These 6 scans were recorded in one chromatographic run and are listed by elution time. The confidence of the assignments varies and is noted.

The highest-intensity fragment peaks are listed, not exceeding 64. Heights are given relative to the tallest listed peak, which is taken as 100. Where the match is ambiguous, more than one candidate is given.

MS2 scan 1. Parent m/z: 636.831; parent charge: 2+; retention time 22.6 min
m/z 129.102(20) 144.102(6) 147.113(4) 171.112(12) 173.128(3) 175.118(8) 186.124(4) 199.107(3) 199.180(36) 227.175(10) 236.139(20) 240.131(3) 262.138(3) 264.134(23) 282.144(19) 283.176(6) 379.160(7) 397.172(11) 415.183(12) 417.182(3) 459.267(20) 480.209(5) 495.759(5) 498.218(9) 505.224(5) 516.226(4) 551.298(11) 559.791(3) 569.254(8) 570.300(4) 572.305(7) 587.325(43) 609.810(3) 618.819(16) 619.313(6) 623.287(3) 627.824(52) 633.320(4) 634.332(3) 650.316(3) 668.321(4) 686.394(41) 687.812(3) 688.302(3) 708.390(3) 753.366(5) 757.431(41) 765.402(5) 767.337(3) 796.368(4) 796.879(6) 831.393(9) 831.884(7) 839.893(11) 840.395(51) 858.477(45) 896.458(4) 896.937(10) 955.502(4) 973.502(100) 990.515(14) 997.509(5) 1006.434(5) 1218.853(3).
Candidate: [+42.0106]-EKDTAVQGNIR
Confidence: confident
Modified residues: acetylation on the N-terminus
Elemental formula: C52H89N17O20
Theoretical neutral mass: 1271.6470 Da
Cleavages seen: 8 of 10
What each peak is:
y9 973.502
precursor-H2O 2+ 627.824
y8 858.477
y5 587.325
y7 757.431
y6 686.394
y4 459.267
b2-H2O 282.144
internal AV 171.112
b3 415.183
y10 2+ 551.298
b3-H2O 397.172
b4-H2O 498.218
b5-H2O 569.254
y1 175.118
b4 516.226
y9-H2O 955.502
y5-NH3 570.300
b6-H2O 668.321

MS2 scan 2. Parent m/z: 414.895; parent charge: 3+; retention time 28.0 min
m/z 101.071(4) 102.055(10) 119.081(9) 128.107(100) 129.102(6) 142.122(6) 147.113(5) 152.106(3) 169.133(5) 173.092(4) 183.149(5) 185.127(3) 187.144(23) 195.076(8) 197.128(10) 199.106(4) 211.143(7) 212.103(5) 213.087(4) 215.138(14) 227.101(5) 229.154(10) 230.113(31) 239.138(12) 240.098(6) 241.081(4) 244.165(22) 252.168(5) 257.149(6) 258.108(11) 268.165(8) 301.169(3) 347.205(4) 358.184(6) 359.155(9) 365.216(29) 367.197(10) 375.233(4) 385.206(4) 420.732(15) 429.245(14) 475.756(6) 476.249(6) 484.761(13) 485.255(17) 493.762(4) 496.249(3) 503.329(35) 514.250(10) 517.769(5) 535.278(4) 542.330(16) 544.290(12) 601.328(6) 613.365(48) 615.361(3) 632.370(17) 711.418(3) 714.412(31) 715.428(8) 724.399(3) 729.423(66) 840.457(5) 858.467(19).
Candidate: [+42.0106]-LTQEPESIRK
Confidence: confident
Modified residues: acetylation on the N-terminus
Elemental formula: C53H91N15O19
Theoretical neutral mass: 1241.6616 Da
Cleavages seen: 7 of 9
What each peak is:
a1 128.107
y6 729.423
y4 503.329
internal TQ 230.113
y6 2+ 365.216
y7 858.467
y8-NH3 2+ 485.255
y5 632.370
y7-H2O 2+ 420.732
y8-H2O 2+ 484.761
y9 2+ 544.290
b2-H2O 239.138
internal QE 258.108
b4 514.250
b3-H2O 367.197
a2 229.154
imm E 102.055
internal TQE 359.155
b2 257.149
y1-H2O 129.102
internal QE-H2O 240.098
y4 2+ 252.168
internal EP 227.101
y7-H2O 840.457
internal TQ-H2O 212.103
y1 147.113
imm Q 101.071
y8 2+ 493.762
internal EP-CO 199.106
b3 385.206
y6-H2O 711.418

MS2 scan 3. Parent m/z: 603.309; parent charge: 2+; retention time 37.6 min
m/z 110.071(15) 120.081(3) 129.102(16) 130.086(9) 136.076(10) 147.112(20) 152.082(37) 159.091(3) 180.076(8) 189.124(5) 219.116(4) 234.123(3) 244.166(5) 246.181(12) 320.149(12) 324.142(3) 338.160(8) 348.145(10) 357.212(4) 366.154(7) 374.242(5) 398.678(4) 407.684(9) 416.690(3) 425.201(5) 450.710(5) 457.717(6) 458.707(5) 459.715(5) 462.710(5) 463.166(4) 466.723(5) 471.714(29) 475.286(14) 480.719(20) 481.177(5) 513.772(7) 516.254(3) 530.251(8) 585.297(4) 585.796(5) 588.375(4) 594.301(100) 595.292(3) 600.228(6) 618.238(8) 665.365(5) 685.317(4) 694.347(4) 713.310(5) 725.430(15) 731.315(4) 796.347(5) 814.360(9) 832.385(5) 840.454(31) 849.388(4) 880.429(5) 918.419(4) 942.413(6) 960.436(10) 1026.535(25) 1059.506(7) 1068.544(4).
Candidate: [+42.0106]-HWDHLTQVK
Confidence: confident
Modified residues: acetylation on the N-terminus
Elemental formula: C55H80N16O15
Theoretical neutral mass: 1204.5989 Da
Cleavages seen: 8 of 8
What each peak is:
precursor-H2O 2+ 594.301
a1 152.082
y7 840.454
b7-H2O 2+ 471.714
y8 1026.535
y1 147.112
b7 2+ 480.719
y1-H2O 129.102
imm H 110.071
y6 725.430
y4 475.286
y2 246.181
b2-H2O 348.145
b7 960.436
y1-NH3 130.086
b6-H2O 2+ 407.684
b6-H2O 814.360
a2 338.160
b1 180.076
b4 618.238
b8 2+ 530.251
y8 2+ 513.772
b8 1059.506
b2 366.154
b4-H2O 600.228
b7-H2O 942.413
b3 481.177
y3 374.242
b6 832.385
b5-H2O 713.310
b3-H2O 463.166
y3-NH3 357.212
b5 731.315
y5 588.375
imm W 159.091
b6 2+ 416.690

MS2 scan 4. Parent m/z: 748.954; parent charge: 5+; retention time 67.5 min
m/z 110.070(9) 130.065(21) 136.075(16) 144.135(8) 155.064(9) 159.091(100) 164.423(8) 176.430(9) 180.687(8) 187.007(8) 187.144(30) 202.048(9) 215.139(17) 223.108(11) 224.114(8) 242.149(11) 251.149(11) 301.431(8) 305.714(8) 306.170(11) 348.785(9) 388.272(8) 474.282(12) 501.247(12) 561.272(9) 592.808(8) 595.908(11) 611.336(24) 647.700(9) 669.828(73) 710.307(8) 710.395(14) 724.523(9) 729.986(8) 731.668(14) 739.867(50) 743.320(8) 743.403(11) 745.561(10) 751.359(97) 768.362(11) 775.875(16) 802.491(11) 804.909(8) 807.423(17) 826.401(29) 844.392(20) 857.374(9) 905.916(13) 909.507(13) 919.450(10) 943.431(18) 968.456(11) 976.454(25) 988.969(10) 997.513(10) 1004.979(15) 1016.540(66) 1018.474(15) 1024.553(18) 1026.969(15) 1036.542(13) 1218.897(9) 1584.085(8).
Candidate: IHEDKHYPC[+57.0215]TLVGTWNTWYGEQDQAVHLWR isolated at M+1
Confidence: probable
Modified residues: carbamidomethylation on C9
Elemental formula: C170H239N47O48S
Theoretical neutral mass: 3738.7426 Da
Cleavages seen: 11 of 29
What each peak is:
imm W 159.091
y12 2+ 751.359
y11 2+ 669.828
internal TL-CO 187.144
b14 2+ 826.401
b16 2+ 976.454
y4 611.336
y13 2+ 844.392
y15-NH3 2+ 943.431
internal TL 215.139
b13 2+ 775.875
imm Y 136.075
b17 2+ 1026.969
b17-NH3 2+ 1018.474
y7 909.507
y3 474.282
y12 3+ 501.247
b2 251.149
y4 2+ 306.170
b15 2+ 919.450
imm H 110.070

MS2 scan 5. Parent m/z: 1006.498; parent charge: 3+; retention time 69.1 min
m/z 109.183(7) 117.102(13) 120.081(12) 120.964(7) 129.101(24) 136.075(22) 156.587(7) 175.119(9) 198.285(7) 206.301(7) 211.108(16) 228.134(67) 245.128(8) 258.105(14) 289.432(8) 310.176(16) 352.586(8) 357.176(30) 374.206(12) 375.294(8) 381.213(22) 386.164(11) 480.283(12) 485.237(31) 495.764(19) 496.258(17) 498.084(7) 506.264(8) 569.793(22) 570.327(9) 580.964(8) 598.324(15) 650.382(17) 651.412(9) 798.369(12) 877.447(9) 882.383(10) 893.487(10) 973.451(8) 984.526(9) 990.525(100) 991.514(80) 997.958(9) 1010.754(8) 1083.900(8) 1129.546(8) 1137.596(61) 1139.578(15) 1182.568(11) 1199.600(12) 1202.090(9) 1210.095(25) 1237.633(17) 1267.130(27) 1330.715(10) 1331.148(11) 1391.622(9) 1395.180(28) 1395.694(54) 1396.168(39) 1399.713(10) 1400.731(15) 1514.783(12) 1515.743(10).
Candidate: VQEQLGNDVVEKYDYVFPEN[+0.9840]GLVAYK
Confidence: likely
Could also be: VQEQLGN[+0.9840]DVVEKYDYVFPENGLVAYK [unlikely]
Too few site-determining ions to place the modification firmly.
What each peak is, taking the likeliest candidate:
y9 991.514
b2 228.134
y24 2+ 1395.694
b4 485.237
b3 357.176
y22 2+ 1267.130
y1-H2O 129.101
imm Y 136.075
y3 381.213
y10 2+ 569.793
y9 2+ 496.258
y6 650.382
y11 1237.633
b2-NH3 211.108
y2 310.176
y12 1400.731
b5 598.324
y4 480.283
imm F 120.081
y23 2+ 1331.148
y13 1515.743
a5 570.327
y8-NH3 877.447
y21-NH3 2+ 1202.090
internal FP 245.128

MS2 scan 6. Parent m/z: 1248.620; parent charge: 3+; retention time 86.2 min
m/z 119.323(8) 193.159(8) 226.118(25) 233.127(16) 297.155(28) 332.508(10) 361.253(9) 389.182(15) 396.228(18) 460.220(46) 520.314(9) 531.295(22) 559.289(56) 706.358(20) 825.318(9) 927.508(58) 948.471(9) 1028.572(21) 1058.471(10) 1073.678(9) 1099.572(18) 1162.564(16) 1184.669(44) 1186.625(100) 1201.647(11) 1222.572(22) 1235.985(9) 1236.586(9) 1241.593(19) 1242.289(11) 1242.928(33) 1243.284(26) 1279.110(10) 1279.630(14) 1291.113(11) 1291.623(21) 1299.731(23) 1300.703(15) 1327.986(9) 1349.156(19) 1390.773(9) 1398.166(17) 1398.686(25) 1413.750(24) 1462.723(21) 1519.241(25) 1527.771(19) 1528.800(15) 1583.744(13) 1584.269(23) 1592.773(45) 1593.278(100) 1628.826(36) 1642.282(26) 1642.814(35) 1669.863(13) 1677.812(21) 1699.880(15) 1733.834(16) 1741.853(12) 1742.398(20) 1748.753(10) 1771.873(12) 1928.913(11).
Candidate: YPQAVFLEVDVHQC[+57.0215]QGTAATNNISATPTFLFFR isolated at M+1
Confidence: probable
Modified residues: carbamidomethylation on C14
Elemental formula: C170H252N44O50S
Theoretical neutral mass: 3741.8250 Da
Cleavages seen: 19 of 32
What each peak is:
y10 1186.625
y28 2+ isotope 1593.278
y7 927.508
b5 559.289
b4 460.220
y28 2+ 1592.773
y14 1628.826
internal PQA 297.155
y29 2+ 1642.282
internal PQ 226.118
y27 2+ 1519.241
b12 1398.686
y12 1413.750
y28-NH3 2+ 1584.269
y11 1299.731
b22 2+ 1222.572
y8 1028.572
y26 2+ 1462.723
y23 2+ isotope 1291.623
y30 2+ 1677.812
b6 706.358
y22 2+ 1241.593
y13 1527.771
b25-H2O 2+ 1349.156
y9 1099.572
y25 2+ 1398.166
b10 1162.564
a2 233.127
y15 1699.880
b3 389.182
y28-H2O 2+ 1583.744
y31 2+ 1741.853
y23 2+ 1291.113
precursor-H2O 3+ 1242.289
b23 2+ 1279.110
b8 948.471

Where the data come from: Source organism: Homo sapiens. The proteins underwent trypsin digestion. Precursors were fragmented using HCD.